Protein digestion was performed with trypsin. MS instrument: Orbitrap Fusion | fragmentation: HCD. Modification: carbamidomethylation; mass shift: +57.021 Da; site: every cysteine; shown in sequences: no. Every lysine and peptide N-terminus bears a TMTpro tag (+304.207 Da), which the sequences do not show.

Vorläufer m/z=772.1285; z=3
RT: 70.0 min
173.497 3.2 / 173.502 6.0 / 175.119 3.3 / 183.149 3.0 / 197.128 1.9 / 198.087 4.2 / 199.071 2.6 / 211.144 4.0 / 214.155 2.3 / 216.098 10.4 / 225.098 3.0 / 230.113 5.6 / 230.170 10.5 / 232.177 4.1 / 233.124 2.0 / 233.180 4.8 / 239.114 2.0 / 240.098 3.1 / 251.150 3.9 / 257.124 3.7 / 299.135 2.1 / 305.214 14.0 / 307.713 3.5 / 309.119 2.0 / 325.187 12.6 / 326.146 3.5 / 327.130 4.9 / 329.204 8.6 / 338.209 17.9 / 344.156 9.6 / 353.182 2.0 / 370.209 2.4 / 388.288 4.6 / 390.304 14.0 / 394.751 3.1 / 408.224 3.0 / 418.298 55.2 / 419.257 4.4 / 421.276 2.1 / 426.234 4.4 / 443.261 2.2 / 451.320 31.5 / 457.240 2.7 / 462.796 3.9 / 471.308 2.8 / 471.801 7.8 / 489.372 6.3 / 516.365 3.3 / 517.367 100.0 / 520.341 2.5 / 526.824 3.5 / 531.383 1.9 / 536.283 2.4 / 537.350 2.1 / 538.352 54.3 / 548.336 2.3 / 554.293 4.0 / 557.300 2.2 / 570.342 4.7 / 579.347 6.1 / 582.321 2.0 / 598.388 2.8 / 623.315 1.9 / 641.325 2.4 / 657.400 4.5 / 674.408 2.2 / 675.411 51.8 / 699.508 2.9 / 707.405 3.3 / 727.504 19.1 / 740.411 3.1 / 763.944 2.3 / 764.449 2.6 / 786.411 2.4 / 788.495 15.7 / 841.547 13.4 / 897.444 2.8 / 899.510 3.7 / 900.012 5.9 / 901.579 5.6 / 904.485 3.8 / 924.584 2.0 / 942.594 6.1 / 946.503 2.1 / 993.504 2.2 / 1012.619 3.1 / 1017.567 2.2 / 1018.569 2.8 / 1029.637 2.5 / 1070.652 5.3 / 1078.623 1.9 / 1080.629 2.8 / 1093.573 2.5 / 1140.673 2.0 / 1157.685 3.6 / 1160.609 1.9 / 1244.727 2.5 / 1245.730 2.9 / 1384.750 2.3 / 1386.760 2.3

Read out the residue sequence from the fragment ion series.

Precursor neutral mass is 2313.364 Da (m/z 772.1285, charge state 3+).

y series, C-terminal end first, starting from the mass of water plus a proton (19.018):
y1 451.320: +432.302 = K(+304.21)
y2 538.352: +87.032 = S
y3 675.411: +137.059 = H
y4 788.495: +113.084 = L/I
y5 901.579: +113.084 = L/I
y6 1029.637: +128.058 = Q
y8 1244.727: +215.090 = a gap that may be N + T, or Q + S (this step gives no order)
What remains between the final y ion and the whole peptide (MH+)? 1069.64 = a gap, not read here

Series: b; read from: N-terminus; start: a proton (1.007):
b1 418.298: +417.291 = L/I with the terminal +304.21
b2 517.367: +99.069 = V
b4 727.504: +210.137 = a gap that may be L/I + P (this step gives no order)
b5 841.547: +114.043 = N
b6 942.594: +101.047 = T
b7 1070.652: +128.058 = Q
b8 1157.685: +87.033 = S

Between the cleavages of b 1157.685 and y 1029.637, by the precursor mass: 128.06 = Q

Sequence with mass gaps: LV[210.137 Da]NTQSQQLLHSK. L = Leu or Ile.

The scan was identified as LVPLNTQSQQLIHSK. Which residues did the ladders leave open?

210.137 = PL (calculated 210.137)
Its calculated mass is 2313.367 Da, and the precursor gives 2313.364.

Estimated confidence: 0.99
Matched peaks:
- int. PL-CO, 183.149
- int. VP, 197.128
- int. NT-H2O, 198.087
- int. PL, 211.144
- int. NT, 216.098
- int. HS, 225.098
- int. TQ, 230.113
- int. IH, 251.150
- int. QQ, 257.124
- tag ion, 305.214
- int. PLN, 325.187
- int. NTQ-H2O, 326.146
- y3-H2O^2+, 329.204
- y3^2+, 338.209
- int. NTQ, 344.156
- int. QQL, 370.209
- a1, 390.304
- y4^2+, 394.751
- b1, 418.298
- int. PLNT, 426.234
- y1, 451.320
- int. LNTQ, 457.240
- a2, 489.372
- b2, 517.367
- y2-H2O, 520.341
- y2, 538.352
- int. PLNTQ, 554.293
- y7-H2O^2+, 570.342
- y7^2+, 579.347
- int. PLNTQS, 641.325
- y3-H2O, 657.400
- y3, 675.411
- a4, 699.508
- b4, 727.504
- y4, 788.495
- b5, 841.547
- y13^2+, 899.510
- y13^2+ 13C, 900.012
- y5, 901.579
- b6-H2O, 924.584
- b6, 942.594
- y6-NH3, 1012.619
- y6, 1029.637
- b7, 1070.652
- b8, 1157.685
- y8, 1244.727
- y8 13C, 1245.730